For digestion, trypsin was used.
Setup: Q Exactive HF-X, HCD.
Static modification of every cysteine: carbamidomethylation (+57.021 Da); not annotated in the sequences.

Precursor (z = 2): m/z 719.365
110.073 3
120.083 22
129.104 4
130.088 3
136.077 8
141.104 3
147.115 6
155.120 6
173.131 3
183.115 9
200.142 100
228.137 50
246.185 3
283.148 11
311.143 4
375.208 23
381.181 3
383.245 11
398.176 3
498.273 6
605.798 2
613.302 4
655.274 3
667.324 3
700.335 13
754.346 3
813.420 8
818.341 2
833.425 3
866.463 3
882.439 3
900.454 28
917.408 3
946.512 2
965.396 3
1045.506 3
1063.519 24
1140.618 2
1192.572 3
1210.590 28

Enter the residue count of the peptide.
Number of residues: 12.

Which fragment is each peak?
| m/z | ion |
|---|---|
| 110.073 | immonium H |
| 120.083 | immonium F |
| 129.104 | y1-H2O |
| 130.088 | y1-NH3 |
| 136.077 | immonium Y |
| 147.115 | y1 |
| 200.142 | a2 |
| 228.137 | b2 |
| 246.185 | y2 |
| 283.148 | int(FY-CO) |
| 311.143 | int(FY) |
| 375.208 | b3 |
| 383.245 | y3 |
| 398.176 | int(FYS) |
| 498.273 | y4 |
| 605.798 | y10^2 |
| 613.302 | y5 |
| 700.335 | y6 |
| 813.420 | y7 |
| 882.439 | y8-H2O |
| 900.454 | y8 |
| 1045.506 | y9-H2O |
| 1063.519 | y9 |
| 1192.572 | y10-H2O |
| 1210.590 | y10 |

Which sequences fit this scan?
NIFYSLSDDHVK, probability 0.99